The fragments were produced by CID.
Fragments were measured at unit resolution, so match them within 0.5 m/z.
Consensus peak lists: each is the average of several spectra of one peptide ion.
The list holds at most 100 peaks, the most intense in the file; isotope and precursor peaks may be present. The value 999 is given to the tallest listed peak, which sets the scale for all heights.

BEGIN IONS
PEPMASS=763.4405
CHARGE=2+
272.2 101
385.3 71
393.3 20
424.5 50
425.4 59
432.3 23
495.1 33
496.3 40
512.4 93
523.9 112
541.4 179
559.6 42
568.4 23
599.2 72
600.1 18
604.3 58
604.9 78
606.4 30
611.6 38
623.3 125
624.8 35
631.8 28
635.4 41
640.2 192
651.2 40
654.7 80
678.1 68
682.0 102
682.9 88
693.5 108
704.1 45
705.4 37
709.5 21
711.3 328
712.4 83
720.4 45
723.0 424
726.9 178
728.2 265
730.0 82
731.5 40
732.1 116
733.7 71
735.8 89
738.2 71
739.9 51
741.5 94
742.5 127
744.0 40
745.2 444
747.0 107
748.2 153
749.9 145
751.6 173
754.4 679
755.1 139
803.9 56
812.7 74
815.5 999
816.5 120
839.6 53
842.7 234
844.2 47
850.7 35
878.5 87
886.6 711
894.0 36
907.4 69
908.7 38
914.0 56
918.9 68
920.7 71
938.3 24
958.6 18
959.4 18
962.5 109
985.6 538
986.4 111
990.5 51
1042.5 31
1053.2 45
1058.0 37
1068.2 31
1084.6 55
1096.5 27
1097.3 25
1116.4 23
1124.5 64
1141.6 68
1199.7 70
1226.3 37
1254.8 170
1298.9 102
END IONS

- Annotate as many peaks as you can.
  * 815.5 = y7
* 886.6 = y8
* 754.4 = precursor-H2O 2+
* 985.6 = y9
* 711.3 = b7
* 640.2 = b6
* 541.4 = b5
* 1254.8 = b12
* 623.3 = b6-NH3
* 816.5 = y7 isotope
* 986.4 = y9 isotope
* 693.5 = b7-H2O
* 1298.9 = y12
* 272.2 = y2
* 878.5 = b9-NH3
* 712.4 = b7 isotope
* 385.3 = y3
* 1199.7 = y11
* 1141.6 = b11
* 1084.6 = y10
* 1042.5 = b10

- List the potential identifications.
  QVVDVVAPSFVIPR
Chance of being right: 99%

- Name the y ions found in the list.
  y2, y3, y7, y8, y9, y10, y11 and y12.